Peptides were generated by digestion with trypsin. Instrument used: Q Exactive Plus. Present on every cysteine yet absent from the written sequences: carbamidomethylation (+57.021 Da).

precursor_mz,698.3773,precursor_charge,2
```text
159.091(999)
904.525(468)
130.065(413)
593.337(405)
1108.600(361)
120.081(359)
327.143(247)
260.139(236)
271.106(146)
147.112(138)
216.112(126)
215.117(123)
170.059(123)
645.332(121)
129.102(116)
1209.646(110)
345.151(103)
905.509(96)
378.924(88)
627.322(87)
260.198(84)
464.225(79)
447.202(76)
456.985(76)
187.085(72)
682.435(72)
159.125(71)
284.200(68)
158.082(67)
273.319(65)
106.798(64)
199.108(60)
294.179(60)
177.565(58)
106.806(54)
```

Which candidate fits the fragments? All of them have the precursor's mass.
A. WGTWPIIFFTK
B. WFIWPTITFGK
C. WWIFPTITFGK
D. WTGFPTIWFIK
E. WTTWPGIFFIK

WTGFPTIWFIK, choice D.

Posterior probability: 0.99
Annotation: 159.091 W immonium; 904.525 y7; 593.337 y4; 1108.600 y9; 120.081 F immonium; 327.143 b3-H2O; 260.139 a2; 147.112 y1; 645.332 internal PTIWF; 129.102 y1-H2O; 1209.646 y10; 345.151 b3; 260.198 y2